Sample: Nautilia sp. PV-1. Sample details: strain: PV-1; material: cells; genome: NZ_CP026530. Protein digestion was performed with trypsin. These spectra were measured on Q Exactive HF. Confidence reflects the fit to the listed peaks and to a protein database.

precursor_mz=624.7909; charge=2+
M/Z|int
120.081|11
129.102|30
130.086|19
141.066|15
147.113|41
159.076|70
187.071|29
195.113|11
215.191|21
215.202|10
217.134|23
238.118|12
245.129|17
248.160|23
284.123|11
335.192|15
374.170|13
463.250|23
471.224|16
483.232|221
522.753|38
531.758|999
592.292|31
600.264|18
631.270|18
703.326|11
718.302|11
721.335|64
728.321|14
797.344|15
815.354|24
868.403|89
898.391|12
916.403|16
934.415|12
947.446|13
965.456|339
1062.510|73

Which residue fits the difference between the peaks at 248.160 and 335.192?
They sit 87.032 apart, and that matches serine (S) (residue mass 87.032).

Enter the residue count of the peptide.
11 amino acid residues.

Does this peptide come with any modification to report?
The answer is no.

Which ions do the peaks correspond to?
{"147.11": "y1 +K", "248.16": "y2 +T", "335.19": "y3 +S", "463.25": "y4 +Q", "592.29": "y5 +E", "721.34": "y6 +E", "868.40": "y7 +F", "965.46": "y8 +P", "483.23": "y8++", "1062.51": "y9 +P", "531.76": "y9++", "187.07": "b2 +DA", "284.12": "b3 +P", "129.10": "y1-H2O", "130.09": "y1-NH3", "703.33": "y6-H2O", "947.45": "y8-H2O", "522.75": "y9-H2O++", "159.08": "a2", "195.11": "internal PP", "217.13": "internal PF-CO", "245.13": "internal PF", "374.17": "internal PFE", "471.22": "internal PPFE", "600.26": "internal PPFEE", "631.27": "internal PFEEQ", "718.30": "internal PFEEQS", "728.32": "internal PPFEEQ", "120.08": "immonium F"}

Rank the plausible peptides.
{"DAPPFEEQSTK": "secure"}

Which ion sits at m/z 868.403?
mz=868.403; ion=y7; description=the last 7 residues (FEEQSTK), charge 1+

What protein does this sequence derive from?
ATP synthase subunit beta (atpD, B9L7Y7, Nautilia profundicola), residues 116 to 126.

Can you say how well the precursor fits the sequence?
Error in ppm: +0.2 (calculated m/z 624.7908).

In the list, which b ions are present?
b2 and b3.